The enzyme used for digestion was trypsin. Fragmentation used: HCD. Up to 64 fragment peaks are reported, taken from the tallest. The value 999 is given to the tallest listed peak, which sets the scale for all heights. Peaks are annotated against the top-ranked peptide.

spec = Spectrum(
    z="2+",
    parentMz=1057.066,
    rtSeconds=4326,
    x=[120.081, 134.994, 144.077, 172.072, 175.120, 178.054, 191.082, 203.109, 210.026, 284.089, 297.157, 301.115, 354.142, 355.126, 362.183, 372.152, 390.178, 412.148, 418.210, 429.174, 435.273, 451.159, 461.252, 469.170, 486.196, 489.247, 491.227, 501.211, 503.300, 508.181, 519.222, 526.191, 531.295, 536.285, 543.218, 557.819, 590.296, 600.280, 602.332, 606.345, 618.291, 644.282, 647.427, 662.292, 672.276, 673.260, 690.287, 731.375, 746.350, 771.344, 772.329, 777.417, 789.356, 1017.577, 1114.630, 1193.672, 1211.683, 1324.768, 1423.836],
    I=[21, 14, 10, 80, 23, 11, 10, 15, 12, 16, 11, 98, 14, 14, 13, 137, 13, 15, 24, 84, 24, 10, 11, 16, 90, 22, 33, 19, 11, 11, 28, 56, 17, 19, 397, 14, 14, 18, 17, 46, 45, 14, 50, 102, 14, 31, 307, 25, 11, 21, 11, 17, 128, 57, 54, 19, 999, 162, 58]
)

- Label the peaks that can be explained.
  y1 +R 175.12, y3 +FL 435.27, y5 +LV 647.43, y9 1017.58, y10 +P 1114.63, y10^2 557.82, y11 +P 1211.68, y11^2 606.35, y12 +L 1324.77, y13 +V 1423.84, b1 +[Carbamyl]-Q 172.07, b2 +E 301.12, b3 +A 372.15, b4 +G 429.17, b5 +G 486.20, b6 +G 543.22, b7 +F 690.29, b8 +V 789.36, y11-H2O 1193.67, b2-NH3 284.09, b3-H2O 354.14, b3-NH3 355.13, b4-NH3 412.15, b5-NH3 469.17, b6-NH3 526.19, b7-H2O 672.28, b7-NH3 673.26, b8-H2O 771.34, b8-NH3 772.33, a1 144.08, a7 662.29, imm(F) 120.08

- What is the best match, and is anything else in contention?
  [Carbamyl]-QEAGGGFVLPPPGTDLVFLR [confident, 99%]

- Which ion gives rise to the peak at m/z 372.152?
  m/z 372.152 = b3; the first 3 residues (QEA), charge 1+.

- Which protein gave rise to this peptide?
  Methyl-CpG-binding domain protein 1 (MBD1, Q9UIS9), residues 441 to 460.